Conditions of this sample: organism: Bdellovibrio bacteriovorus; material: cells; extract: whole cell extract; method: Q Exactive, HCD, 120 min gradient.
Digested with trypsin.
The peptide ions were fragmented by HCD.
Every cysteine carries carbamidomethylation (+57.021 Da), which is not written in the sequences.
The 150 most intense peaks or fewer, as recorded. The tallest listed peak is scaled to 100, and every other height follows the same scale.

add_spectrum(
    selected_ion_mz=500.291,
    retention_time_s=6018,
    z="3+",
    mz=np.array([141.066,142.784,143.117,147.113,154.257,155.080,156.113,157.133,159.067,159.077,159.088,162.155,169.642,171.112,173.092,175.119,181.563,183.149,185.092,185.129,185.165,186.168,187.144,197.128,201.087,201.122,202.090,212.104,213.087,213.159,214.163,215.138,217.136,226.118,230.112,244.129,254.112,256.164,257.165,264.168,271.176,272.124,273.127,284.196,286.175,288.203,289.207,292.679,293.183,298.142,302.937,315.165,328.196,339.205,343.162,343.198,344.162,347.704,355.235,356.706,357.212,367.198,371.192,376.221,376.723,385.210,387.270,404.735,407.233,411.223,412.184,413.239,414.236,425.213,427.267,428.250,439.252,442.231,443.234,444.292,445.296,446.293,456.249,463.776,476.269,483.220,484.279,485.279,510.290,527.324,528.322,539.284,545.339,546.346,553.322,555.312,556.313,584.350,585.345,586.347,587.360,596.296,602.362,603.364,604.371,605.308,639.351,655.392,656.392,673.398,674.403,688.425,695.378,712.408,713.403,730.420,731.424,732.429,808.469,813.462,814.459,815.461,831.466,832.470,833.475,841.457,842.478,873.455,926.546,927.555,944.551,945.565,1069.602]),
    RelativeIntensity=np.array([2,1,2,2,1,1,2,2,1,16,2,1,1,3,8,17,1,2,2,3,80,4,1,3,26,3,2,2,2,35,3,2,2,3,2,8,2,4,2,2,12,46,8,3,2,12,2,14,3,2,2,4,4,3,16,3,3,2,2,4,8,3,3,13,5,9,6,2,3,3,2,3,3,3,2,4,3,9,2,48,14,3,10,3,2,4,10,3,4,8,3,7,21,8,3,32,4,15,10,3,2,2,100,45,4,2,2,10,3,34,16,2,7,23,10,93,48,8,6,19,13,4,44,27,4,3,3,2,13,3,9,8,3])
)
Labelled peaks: int TG-H2O at 141.066, int VA-CO at 143.117, int AL-CO at 157.133, int TG at 159.077, int VA at 171.112, int AE-CO at 173.092, y1 at 175.119, int AL at 185.129, a2 at 185.165, a2 isotope at 186.168, int LT-CO at 187.144, int LT-H2O at 197.128, int AE at 201.087, int AE isotope at 202.090, int TGA-H2O at 212.104, b2 at 213.159, b2 isotope at 214.163, int LT at 215.138, int TGA at 230.112, int AEA-H2O at 254.112, int AAL at 256.164, y5-H2O^2 at 264.168, y2-NH3 at 271.176, int AEA at 272.124, int AEA isotope at 273.127, b3 at 284.196, int ALT at 286.175, y2 at 288.203, y2 isotope at 289.207, y6-H2O^2 at 292.679, y6-H2O^2 isotope at 293.183, int GTGV at 315.165, y7-H2O^2 at 328.196, int AEAA at 343.162, int ALTG at 343.198, y8-H2O^2 at 356.706, int AALT at 357.212, int VAEA at 371.192, int EAAL at 385.210, y3 at 387.270, y9-H2O^2 at 407.233, b4 at 413.239, y4-NH3 at 427.267, y4 at 444.292, y4 isotope at 445.296, y10-H2O^2 at 463.776, b5 at 484.279, b5 isotope at 485.279, y5-H2O at 527.324, y5 at 545.339, y5 isotope at 546.346, b6 at 555.312, b6 isotope at 556.313, y6-H2O at 584.350, y6 at 602.362, y6 isotope at 603.364, y6 2nd isotope at 604.371, y7-H2O at 655.392, y7-H2O isotope at 656.392, y7 at 673.398, y7 isotope at 674.403, y8-H2O at 712.408, y8 at 730.420, y8 isotope at 731.424, y8 2nd isotope at 732.429, y9-H2O at 813.462, y9-H2O isotope at 814.459, y9-H2O 2nd isotope at 815.461, y9 at 831.466, y9 isotope at 832.470, y9 2nd isotope at 833.475, y10-H2O at 926.546, y10-H2O isotope at 927.555, y10 at 944.551, y12-NH3 at 1069.602
ID: LVAEAALTGAGTGVIR
Certainty: very high, 99%
Close rivals: none
Modified residues: none
Calculated monoisotopic mass: 1497.8515 Da
Intensity explained: 84%
Cleavages seen: 14 of 15
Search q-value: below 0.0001
Taxon: Bdellovibrio bacteriovorus
Measured neutral mass: 1497.851 Da
Order not shown by the fragments: L1-V2